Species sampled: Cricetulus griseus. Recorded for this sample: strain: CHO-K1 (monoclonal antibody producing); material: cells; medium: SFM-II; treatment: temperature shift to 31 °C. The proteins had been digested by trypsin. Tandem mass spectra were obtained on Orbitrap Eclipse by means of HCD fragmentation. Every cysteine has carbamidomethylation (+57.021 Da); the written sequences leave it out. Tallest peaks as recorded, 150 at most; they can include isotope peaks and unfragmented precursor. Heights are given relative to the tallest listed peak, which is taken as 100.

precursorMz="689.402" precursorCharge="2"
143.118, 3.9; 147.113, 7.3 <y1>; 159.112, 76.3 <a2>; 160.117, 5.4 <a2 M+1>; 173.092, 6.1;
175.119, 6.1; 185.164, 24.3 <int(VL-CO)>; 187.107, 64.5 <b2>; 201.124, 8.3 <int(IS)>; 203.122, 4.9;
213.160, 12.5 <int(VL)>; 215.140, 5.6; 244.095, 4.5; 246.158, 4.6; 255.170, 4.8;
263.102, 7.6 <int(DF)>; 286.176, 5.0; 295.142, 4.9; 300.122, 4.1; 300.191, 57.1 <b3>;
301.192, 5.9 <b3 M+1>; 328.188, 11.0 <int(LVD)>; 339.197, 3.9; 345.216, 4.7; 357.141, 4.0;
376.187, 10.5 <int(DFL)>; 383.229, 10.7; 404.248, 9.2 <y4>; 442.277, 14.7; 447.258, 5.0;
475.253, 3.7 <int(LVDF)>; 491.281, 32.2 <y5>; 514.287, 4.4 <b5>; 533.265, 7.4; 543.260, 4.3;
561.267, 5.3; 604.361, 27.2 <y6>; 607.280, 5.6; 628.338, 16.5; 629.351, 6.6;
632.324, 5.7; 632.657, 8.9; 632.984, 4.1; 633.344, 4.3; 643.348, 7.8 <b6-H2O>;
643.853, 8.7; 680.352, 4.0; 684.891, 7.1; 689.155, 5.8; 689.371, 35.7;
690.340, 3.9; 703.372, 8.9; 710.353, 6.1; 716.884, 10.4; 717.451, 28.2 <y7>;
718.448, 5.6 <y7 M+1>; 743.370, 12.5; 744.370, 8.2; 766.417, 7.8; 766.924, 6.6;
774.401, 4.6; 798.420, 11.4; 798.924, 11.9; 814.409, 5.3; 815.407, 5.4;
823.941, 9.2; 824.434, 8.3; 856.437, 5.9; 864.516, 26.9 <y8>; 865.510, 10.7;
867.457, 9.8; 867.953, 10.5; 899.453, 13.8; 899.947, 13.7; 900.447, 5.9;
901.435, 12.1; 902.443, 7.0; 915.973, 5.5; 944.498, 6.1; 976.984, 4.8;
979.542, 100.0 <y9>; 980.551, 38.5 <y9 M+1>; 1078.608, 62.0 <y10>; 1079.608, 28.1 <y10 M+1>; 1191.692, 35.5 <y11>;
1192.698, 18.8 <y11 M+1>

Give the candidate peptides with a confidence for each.
  SVLVDFLISSGLK, very strong